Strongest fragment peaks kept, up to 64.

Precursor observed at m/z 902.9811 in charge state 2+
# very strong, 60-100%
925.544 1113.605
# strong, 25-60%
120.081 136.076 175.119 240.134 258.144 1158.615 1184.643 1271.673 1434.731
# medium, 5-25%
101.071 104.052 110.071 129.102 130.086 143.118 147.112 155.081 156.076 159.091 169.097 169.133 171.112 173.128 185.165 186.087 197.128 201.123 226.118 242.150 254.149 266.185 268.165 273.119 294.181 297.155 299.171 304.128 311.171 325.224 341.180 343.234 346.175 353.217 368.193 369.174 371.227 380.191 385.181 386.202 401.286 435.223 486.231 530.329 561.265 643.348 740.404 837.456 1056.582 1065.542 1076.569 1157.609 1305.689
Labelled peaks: {"y(1)": 175.12, "y(3)": 401.29, "y(4)": 530.33, "y(8)": 925.54, "y(9)": 1056.58, "y(10)": 1113.61, "y(11)": 1184.64, "y(12)": 1271.67, "y(13)": 1434.73, "b(2)": 171.11, "b(3)": 258.14, "b(4)": 371.23, "b(3)-H2O": 240.13, "b(4)-H2O": 353.22, "a(2)": 143.12, "a(4)": 343.23, "internal SI-CO": 173.13, "internal SI": 201.12, "internal PQ": 226.12, "internal PQA": 297.16, "internal QAV": 299.17, "internal ASIY": 435.22, "immonium Q": 101.07, "immonium M": 104.05, "immonium Y": 136.08}
Match: VASIYSAGMPQAVELIR 0.99
Matched intensity: 61%; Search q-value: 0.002; Neutral mass: 1803.948 Da; Stretches of unproven order: V1-A2, P10-V13

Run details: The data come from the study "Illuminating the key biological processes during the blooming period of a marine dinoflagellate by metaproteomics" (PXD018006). The sample was obtained from Prorocentrum donghaiense. Conditions of this sample: material: cells (field phytoplankton); setting: coastal sea, dinoflagellate bloom area; extract: tryptic peptides, high-pH reversed-phase fraction. Proteolysis was carried out with trypsin. Run on Q Exactive HF, fragmented with HCD.